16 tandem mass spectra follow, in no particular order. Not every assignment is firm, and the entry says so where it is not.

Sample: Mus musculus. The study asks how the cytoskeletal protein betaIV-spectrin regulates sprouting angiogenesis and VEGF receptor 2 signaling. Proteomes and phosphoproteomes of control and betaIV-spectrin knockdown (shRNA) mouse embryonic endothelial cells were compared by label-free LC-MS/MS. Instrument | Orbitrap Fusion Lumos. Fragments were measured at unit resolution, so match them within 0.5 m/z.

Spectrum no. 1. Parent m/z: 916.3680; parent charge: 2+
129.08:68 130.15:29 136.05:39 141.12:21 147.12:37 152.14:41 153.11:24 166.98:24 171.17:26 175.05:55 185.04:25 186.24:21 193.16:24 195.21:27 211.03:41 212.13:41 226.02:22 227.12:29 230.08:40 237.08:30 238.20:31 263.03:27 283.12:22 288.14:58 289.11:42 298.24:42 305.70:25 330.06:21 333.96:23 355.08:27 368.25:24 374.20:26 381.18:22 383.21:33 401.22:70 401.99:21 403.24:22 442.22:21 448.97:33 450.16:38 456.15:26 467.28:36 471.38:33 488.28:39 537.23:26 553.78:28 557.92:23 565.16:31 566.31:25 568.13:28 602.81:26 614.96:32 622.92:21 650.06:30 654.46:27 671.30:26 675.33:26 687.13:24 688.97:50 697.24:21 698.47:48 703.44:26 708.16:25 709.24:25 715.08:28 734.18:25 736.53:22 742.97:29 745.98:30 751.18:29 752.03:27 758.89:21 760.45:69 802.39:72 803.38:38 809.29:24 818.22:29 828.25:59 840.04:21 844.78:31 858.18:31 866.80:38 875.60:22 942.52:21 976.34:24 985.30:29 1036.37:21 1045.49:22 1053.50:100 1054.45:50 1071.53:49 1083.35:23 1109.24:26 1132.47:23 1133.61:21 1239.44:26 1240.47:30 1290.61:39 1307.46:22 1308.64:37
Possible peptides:
#1 KTS(+79.97)S(+79.97)VS(+79.97)SISQVSPER | 35%
#2 KTS(+79.97)S(+79.97)VSS(+79.97)ISQVSPER | 35%
These differ only in where the modification sits.
Annotation (first sequence):
ion	m/z
y1	175.05
y3	401.22
y4	488.28
y7	802.39
b2	230.08
y10-98	1071.53
b5-98	565.16
y7+i	803.38

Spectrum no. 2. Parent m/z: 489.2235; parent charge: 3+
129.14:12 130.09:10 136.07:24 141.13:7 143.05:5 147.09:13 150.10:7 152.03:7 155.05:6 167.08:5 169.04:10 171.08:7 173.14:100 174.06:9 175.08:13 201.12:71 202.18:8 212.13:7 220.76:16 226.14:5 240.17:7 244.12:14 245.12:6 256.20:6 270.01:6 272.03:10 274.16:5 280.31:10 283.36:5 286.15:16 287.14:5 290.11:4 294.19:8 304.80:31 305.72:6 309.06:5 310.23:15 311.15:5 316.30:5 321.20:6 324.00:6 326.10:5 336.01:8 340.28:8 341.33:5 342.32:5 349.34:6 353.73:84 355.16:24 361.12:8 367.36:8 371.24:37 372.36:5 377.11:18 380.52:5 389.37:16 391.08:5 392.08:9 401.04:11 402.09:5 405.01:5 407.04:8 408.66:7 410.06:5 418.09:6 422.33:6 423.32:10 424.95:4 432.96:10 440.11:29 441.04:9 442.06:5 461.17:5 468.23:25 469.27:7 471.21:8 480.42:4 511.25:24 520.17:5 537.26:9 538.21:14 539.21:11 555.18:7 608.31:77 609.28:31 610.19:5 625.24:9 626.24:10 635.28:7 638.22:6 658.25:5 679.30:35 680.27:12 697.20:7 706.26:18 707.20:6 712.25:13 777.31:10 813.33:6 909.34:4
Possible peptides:
#1 RES(+79.97)LSTSSDLYK | 50%
#2 RESLS(+79.97)TSSDLYK | 40%
#3 RESLST(+79.97)SSDLYK | 10%
These differ only in where the modification sits.
Protein: Pumilio homolog 2 (Pum2, Q80U58)
Taxon: Mus musculus
Annotation (first sequence):
ion	m/z
y1	147.09
y2	310.23
y3	423.32
y4	538.21
y5	625.24
y6	712.25
y7	813.33
b2	286.15
y5-17	608.31
b3-98	355.16
b4-98	468.23
b5-98	555.18
b5-18	635.28
a1 or y1-18	129.14
Y immonium	136.07
b4-98+i	469.27
y5-17+i	609.28

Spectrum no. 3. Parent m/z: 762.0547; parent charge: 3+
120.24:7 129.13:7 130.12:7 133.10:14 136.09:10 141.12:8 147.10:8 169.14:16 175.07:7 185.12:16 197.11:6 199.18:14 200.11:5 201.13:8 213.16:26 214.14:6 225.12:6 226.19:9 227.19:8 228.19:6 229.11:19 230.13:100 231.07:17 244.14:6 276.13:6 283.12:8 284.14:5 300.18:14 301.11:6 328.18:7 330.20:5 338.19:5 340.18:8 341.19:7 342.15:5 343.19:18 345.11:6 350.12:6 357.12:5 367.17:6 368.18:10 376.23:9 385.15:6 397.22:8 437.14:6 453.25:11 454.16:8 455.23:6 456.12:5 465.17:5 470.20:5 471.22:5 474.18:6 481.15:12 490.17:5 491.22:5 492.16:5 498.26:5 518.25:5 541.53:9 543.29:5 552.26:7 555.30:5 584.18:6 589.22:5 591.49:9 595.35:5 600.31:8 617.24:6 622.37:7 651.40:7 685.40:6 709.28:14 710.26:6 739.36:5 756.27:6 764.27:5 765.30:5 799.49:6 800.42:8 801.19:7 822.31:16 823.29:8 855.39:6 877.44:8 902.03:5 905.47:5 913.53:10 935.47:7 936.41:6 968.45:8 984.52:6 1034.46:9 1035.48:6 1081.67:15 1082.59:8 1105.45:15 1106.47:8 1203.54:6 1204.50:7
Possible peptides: unidentified

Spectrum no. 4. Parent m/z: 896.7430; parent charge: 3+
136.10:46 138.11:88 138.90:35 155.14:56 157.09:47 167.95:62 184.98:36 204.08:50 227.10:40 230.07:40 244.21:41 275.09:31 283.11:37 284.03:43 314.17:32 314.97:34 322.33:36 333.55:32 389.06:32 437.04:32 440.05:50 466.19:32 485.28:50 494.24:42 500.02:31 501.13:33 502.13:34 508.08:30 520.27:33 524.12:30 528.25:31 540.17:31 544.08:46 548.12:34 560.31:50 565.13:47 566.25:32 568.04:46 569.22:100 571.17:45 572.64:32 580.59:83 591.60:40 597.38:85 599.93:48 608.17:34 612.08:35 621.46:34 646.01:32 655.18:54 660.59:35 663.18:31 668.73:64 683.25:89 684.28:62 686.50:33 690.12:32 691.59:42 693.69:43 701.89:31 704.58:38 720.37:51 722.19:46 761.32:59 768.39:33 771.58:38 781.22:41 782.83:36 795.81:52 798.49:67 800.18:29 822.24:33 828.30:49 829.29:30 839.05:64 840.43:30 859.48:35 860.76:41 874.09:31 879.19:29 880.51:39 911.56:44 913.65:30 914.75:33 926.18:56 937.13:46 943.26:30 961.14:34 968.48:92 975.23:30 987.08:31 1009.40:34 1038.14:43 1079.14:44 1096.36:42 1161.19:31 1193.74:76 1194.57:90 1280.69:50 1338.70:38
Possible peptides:
#1 TQAQHSS(+79.97)PGEM(+15.99)ASSPQGLDNPALLR | 55%
#2 TQAQHS(+79.97)SPGEM(+15.99)ASSPQGLDNPALLR | 30%
#3 T(+79.97)QAQHSSPGEM(+15.99)ASSPQGLDNPALLR | 5%
These differ only in where the modification sits.
Protein: Protein DDI1 homolog 2 (Ddi2, A2ADY9)
Taxon: Mus musculus
Annotation (first sequence):
ion	m/z
y5	569.22
y6	683.25
y7	798.49
y8	911.56
y9	968.48
y11	1193.74
y12	1280.69
y22^2	1194.57
b2	230.07
b16^2	860.76
b17-98^2	840.43

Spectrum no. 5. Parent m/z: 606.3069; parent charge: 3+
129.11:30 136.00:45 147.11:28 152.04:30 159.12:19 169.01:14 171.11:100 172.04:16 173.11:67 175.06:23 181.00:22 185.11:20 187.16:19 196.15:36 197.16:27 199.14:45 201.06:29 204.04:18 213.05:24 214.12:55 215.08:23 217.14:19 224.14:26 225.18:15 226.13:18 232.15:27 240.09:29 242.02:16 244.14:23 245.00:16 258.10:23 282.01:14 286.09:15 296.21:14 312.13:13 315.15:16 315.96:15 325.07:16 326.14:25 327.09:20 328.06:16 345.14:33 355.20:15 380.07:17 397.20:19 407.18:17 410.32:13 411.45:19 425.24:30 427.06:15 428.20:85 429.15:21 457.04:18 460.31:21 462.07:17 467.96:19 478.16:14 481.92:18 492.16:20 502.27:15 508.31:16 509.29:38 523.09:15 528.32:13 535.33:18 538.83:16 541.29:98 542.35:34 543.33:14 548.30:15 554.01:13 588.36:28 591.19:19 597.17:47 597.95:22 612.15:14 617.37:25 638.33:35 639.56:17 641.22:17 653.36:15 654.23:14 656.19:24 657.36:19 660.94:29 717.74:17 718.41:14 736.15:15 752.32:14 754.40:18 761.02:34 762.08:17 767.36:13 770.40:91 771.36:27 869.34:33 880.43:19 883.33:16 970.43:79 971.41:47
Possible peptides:
#1 VVSISSEHLEPITPT(+79.97)K | 50%
#2 VVSISSEHLEPIT(+79.97)PTK | 45%
These differ only in where the modification sits.
Protein: Transcription elongation factor SPT5 (Supt5h, O55201)
Taxon: Mus musculus
Annotation (first sequence):
ion	m/z
y1	147.11
y3	425.24
b2	199.14
b3	286.09
y1-18	129.11
y4-98	428.20
y6-98	638.33
y7-98	767.36
y14-98^2	761.02
a2	171.11
a3	258.10
y9-98^2 or y4-17	509.29
b10^2 or y5-98	541.29
y4-98+i	429.15

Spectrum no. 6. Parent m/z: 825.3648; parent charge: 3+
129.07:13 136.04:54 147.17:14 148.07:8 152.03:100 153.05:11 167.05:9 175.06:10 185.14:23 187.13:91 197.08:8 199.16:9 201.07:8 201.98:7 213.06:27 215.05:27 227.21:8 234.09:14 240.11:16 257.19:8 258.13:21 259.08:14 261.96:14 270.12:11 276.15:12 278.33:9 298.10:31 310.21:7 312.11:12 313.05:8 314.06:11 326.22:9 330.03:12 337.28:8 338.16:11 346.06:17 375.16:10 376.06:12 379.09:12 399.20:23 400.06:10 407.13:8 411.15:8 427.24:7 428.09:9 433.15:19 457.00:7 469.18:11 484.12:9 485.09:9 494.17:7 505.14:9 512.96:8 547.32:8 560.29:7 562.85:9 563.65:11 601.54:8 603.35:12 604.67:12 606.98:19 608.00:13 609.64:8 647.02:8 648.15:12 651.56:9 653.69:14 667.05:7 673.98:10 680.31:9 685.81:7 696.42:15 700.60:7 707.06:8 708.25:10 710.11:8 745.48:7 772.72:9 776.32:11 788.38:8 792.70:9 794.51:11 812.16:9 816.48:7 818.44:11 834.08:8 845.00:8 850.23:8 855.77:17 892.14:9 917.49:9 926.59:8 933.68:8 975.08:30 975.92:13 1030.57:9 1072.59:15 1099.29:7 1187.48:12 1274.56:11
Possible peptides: none found

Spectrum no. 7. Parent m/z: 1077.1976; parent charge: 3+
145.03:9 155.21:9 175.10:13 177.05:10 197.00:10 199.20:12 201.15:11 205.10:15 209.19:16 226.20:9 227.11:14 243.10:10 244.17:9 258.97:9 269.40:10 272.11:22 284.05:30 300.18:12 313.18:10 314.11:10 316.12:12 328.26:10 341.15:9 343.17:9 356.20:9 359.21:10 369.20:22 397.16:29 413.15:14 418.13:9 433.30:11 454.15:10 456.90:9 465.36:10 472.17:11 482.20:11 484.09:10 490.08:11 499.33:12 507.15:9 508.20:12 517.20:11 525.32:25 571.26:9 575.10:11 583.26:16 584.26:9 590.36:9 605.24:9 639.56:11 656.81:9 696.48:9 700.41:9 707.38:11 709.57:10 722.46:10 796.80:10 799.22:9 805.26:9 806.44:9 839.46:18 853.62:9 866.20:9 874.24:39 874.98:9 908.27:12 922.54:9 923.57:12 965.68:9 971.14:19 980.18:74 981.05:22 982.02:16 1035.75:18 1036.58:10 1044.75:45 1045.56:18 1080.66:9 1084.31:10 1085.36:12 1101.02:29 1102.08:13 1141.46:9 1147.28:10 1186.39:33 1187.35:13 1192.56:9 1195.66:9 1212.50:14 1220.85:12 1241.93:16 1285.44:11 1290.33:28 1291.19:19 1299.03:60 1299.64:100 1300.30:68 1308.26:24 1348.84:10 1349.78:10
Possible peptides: no reliable match

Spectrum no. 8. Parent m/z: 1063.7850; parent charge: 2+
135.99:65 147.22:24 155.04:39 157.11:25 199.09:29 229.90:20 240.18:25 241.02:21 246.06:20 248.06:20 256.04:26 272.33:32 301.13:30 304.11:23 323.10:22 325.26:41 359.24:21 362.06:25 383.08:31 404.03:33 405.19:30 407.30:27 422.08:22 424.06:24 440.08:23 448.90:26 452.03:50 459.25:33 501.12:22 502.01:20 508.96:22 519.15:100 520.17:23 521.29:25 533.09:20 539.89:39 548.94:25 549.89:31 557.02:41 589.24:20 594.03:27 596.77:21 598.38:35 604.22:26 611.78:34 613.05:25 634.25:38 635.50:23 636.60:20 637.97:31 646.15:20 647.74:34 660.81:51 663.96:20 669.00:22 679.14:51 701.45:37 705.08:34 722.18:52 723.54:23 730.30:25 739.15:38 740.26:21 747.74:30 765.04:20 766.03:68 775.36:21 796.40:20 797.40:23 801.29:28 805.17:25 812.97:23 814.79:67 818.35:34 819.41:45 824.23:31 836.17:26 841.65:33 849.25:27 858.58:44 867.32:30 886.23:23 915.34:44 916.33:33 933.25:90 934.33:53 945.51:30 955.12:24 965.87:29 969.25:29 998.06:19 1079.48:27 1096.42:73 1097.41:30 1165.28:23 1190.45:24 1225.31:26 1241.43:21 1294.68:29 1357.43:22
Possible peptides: unidentified

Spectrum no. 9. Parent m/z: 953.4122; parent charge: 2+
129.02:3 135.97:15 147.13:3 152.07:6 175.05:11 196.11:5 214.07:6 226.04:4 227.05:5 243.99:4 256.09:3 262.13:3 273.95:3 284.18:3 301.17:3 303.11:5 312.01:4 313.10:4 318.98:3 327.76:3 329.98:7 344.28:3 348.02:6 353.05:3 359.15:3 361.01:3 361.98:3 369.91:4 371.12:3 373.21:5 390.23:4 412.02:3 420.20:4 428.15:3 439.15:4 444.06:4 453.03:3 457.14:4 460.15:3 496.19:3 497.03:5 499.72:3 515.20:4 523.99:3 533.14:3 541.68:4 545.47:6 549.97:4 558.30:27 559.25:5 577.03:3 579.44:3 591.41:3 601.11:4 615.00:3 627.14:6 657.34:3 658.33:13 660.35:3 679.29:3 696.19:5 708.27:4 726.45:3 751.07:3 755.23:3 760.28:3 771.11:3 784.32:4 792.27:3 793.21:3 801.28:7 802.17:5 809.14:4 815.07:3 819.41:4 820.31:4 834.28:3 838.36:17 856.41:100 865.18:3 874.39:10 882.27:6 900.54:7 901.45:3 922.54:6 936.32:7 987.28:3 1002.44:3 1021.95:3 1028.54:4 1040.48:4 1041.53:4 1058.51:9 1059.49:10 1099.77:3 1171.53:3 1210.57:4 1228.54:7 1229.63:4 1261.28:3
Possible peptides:
#1 SSGSSSSGLGTVSSS(+79.97)PASQR | 85%
Cleavages seen: 5 of 19
Protein: Histone lysine demethylase PHF8 (Phf8, Q80TJ7)
Taxon: Mus musculus
Annotation:
ion	m/z
y2	303.11
y3	390.23
y5	558.30
y17^2	838.36
b4	318.98
y6-98	627.14
y6-17	708.27
y8-98	801.28
y8-17	882.27
y9-98	900.54
y11-98	1058.51
y12-98	1171.53
y13-98	1228.54
y14-98^2	658.33
b3-18	214.07
b4-18	301.17
a2	147.13
b2 or y1	175.05
y5+i	559.25
y9-98+i	901.45
y13-98+i	1229.63

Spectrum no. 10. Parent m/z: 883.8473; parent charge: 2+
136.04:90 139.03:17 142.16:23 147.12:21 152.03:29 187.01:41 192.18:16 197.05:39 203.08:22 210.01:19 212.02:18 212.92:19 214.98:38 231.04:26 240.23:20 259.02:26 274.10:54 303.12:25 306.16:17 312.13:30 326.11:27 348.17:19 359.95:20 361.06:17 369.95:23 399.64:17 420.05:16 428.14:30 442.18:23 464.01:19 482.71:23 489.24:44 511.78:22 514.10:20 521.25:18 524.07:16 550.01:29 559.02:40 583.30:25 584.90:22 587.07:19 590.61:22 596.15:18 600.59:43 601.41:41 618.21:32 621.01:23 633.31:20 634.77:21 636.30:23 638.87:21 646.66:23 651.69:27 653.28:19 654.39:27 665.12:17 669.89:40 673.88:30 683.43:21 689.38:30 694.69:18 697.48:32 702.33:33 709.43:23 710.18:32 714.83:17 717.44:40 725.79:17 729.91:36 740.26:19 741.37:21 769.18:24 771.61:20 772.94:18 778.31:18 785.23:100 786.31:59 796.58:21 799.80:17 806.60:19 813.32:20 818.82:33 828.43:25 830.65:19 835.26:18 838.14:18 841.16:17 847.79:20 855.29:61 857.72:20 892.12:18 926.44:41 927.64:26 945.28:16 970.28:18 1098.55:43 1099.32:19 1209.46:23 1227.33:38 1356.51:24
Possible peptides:
#1 ITEEGDAS(+79.97)S(+79.97)VEGERK | 80%
#2 IT(+79.97)EEGDASS(+79.97)VEGERK | 15%
These differ only in where the modification sits.
Protein: RAD51-associated protein 1 (Rad51ap1, Q8C551)
Taxon: Mus musculus
Annotation (first sequence):
ion	m/z
y1	147.12
y2	303.12
y4	489.24
y5	618.21
y6	717.44
b2	214.98
b2-18	197.05
b3-18	326.11
b8-98	785.23
a2	187.01

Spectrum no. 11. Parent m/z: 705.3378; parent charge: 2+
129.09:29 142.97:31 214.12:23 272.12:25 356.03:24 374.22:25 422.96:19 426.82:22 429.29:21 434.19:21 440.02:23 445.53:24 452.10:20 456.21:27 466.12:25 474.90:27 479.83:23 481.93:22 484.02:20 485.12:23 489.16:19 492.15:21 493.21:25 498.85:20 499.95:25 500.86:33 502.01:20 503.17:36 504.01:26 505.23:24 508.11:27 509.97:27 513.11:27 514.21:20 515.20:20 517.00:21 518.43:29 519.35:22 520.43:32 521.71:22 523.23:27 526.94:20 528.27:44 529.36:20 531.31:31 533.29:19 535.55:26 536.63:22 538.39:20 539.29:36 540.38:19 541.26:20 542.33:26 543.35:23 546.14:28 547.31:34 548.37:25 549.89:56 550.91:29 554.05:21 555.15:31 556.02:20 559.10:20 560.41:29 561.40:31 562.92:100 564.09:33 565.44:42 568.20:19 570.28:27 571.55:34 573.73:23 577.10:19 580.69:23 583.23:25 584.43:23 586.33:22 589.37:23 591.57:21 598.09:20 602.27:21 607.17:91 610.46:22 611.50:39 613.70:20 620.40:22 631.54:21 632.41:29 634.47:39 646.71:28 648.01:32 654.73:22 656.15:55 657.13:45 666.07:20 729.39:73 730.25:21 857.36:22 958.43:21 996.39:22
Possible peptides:
#1 VNS(+79.97)ATKPEEGGLK | 98%
Cleavages seen: 8 of 12
Protein: DDB1- and CUL4-associated factor 1 (Dcaf1, Q80TR8)
Taxon: Mus musculus
Annotation:
ion	m/z
y4	374.22
y5	503.17
y6	632.41
y7	729.39
y8	857.36
y9	958.43
b2	214.12
b4	452.10
b10^2	547.31
y1-18	129.09
y11-98^2	549.89
b4-18	434.19
y7+i	730.25

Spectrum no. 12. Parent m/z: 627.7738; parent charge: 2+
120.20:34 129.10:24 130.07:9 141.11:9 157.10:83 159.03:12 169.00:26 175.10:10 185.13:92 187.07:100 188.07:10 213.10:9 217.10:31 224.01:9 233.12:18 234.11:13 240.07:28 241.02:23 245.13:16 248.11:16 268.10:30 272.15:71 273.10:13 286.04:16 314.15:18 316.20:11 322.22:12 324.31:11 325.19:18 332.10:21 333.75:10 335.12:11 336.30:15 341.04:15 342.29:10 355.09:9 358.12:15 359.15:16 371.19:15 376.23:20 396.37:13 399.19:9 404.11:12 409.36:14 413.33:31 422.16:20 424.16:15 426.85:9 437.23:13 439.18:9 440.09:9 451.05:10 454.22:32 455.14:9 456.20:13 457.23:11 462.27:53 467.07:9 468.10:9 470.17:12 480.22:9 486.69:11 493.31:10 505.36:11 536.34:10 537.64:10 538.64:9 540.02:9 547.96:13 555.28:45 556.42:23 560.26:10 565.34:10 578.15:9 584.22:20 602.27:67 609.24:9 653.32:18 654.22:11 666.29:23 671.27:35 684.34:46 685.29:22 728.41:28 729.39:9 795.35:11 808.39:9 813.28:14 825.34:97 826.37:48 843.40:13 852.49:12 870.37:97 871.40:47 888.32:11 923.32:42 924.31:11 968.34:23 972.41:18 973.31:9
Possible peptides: none found

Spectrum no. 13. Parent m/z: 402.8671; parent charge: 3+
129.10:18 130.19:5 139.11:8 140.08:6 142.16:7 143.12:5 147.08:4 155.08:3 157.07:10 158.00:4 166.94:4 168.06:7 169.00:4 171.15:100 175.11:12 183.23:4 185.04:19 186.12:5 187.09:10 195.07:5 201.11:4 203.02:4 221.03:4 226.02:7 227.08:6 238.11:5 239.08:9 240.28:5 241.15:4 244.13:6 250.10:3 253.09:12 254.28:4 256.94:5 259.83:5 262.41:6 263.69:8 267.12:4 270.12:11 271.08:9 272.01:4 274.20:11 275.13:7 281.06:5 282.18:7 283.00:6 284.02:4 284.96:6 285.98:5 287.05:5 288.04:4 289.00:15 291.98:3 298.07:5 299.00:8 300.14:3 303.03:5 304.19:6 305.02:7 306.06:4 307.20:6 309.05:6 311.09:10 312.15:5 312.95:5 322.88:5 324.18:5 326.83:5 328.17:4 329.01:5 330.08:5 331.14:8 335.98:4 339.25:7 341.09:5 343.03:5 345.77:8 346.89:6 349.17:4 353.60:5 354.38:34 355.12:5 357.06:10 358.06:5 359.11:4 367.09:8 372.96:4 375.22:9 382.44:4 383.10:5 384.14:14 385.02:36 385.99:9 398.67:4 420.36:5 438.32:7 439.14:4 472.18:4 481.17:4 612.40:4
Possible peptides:
#1 KPSPSAS(+79.97)PTVR | 85%
#2 KPSPS(+79.97)ASPTVR | 5%
#3 KPS(+79.97)PSASPTVR | 5%
These differ only in where the modification sits.
Cleavages seen: 3 of 10
Protein: MICAL-like protein 1 (Micall1, Q8BGT6)
Taxon: Mus musculus
Annotation (first sequence):
ion	m/z
y1	175.11
y2	274.20
y3	375.22
y1-18 or b3^2	157.07

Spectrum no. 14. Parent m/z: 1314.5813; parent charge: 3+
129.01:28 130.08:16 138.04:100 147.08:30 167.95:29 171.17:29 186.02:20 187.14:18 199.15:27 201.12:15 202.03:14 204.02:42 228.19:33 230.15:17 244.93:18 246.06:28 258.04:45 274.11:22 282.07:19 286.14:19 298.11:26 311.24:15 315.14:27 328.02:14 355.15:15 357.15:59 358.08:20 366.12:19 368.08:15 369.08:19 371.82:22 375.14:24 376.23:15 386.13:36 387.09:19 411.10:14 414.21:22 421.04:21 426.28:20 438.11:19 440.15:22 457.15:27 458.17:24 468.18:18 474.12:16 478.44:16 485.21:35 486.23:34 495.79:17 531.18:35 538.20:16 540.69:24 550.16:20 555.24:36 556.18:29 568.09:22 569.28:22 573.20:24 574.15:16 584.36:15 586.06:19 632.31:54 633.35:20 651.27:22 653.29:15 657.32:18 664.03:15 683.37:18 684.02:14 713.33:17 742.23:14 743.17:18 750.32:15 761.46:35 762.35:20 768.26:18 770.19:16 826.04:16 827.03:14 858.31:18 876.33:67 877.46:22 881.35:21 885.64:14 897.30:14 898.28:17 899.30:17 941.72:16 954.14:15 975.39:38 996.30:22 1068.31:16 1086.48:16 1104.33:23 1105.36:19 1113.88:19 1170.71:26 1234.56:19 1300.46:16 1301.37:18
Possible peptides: no confident match

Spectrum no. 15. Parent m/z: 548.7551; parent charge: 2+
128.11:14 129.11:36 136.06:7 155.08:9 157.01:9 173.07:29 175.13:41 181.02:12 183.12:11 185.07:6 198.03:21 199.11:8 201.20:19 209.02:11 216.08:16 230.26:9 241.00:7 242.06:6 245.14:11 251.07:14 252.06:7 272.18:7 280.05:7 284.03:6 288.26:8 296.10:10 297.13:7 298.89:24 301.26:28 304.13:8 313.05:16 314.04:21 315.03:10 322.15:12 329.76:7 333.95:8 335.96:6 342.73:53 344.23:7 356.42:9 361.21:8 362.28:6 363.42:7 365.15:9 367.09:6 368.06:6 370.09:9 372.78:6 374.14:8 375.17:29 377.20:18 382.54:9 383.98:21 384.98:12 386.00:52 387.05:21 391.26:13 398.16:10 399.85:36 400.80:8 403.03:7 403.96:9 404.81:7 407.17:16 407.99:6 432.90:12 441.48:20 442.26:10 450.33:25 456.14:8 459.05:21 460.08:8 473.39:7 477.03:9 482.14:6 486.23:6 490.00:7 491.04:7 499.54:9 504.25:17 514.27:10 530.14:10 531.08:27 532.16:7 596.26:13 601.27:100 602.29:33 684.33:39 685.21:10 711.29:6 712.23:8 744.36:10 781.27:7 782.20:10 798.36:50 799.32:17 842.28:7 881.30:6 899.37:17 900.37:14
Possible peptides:
#1 VTNT(+79.97)PESLR | 99%
Cleavages seen: 7 of 8
Protein: Disintegrin and metalloproteinase domain-containing protein 19 (Adam19, O35674)
Taxon: Mus musculus
Annotation:
ion	m/z
y1	175.13
y2	288.26
y3	375.17
y4	504.25
y5	601.27
y5^2	301.26
y6	782.20
b2	201.20
y1-18	157.01
y4-18	486.23
y6-98	684.33
y6-98^2	342.73
y7-98	798.36
y7-98^2	399.85
y8-98	899.37
b2-18	183.12
b4-98	398.16
b7-98	711.29
a2	173.07
a7	781.27
y5+i	602.29
y6-98+i	685.21
y7-98+i	799.32

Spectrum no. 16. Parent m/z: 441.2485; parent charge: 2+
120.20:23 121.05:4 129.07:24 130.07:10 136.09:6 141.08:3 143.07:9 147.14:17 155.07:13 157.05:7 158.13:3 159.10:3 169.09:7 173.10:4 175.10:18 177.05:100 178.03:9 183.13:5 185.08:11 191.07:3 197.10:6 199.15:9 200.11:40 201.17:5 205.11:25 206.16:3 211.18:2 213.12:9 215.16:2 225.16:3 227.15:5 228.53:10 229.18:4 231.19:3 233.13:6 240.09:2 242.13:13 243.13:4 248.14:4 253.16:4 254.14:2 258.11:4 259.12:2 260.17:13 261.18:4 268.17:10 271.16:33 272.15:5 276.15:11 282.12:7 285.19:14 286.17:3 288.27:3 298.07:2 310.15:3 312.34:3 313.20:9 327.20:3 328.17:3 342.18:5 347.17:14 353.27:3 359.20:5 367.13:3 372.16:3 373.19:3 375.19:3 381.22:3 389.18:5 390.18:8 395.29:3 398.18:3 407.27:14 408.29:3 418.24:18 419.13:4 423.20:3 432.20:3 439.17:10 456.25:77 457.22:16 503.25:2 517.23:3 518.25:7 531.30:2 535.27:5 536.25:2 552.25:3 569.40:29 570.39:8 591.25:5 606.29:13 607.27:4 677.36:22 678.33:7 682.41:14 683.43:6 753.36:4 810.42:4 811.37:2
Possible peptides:
#1 GFAAQFIK | 90%
#2 AKLLT(+79.97)QK | 5%
Cleavages seen: 6 of 7
Annotation (first sequence):
ion	m/z
y1	147.14
y2	260.17
y3	407.27
y4	535.27
y4^2	268.17
y5	606.29
y6	677.36
b2	205.11
b3	276.15
b4	347.17
y1-18	129.07
y2-18	242.13
y4-17	518.25
b3-18	258.11
a2	177.05
a3	248.14
F immonium	120.20
y3+i	408.29
y5+i	607.27
y6+i	678.33